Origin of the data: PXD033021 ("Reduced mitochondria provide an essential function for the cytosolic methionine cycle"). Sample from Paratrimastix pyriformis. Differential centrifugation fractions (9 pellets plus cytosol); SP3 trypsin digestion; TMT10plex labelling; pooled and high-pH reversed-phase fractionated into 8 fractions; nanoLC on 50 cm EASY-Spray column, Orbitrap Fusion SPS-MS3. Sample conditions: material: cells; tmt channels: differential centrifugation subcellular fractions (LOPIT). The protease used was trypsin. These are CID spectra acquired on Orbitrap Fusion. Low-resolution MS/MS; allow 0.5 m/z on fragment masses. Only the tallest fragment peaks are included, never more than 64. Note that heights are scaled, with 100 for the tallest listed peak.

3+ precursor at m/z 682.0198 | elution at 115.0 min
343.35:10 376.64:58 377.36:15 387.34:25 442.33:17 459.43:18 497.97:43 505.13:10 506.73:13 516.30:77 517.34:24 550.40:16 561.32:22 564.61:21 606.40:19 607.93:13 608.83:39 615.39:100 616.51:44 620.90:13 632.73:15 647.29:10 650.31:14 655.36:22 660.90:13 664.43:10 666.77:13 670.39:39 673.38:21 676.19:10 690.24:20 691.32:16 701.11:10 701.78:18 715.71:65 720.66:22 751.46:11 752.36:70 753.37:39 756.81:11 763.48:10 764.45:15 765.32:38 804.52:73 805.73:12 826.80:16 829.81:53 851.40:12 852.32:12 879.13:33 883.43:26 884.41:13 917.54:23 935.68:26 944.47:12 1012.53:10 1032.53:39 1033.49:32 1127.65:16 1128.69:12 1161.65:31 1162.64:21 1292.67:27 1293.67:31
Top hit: [+229.1629]-LSMENLDEMHVEVIR, firm, 99%
Formula: C84[13C]4H147N22[15N]O28S2
Error: +2.1 ppm
Explained intensity: 68%
Cleavages seen: 13 of 14
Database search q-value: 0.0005
Observed mass: 2043.038 Da
Order not fixed by the main ion series: S2-M3
Peak annotations:
343.35 b1
376.64 y9^3+ or y6^2+
387.34 y3
442.33 y7^2+
506.73 y8^2+
516.30 y4
517.34 y4 isotope
561.32 b3
564.61 y9^2+
615.39 y5
616.51 y5 isotope
620.90 y10^2+
647.29 b9^2+
676.19 parent-H2O^3+
690.24 b4
715.71 b10^2+
752.36 y6
753.37 y6 isotope
765.32 b11^2+
804.52 b5
829.81 b12^2+
851.40 y14^2+
879.13 b13^2+
883.43 y7
884.41 y7 isotope
917.54 b6
935.68 b14^2+
1012.53 y8
1032.53 b7
1033.49 b7 isotope
1127.65 y9
1128.69 y9 isotope
1161.65 b8
1162.64 b8 isotope
1292.67 b9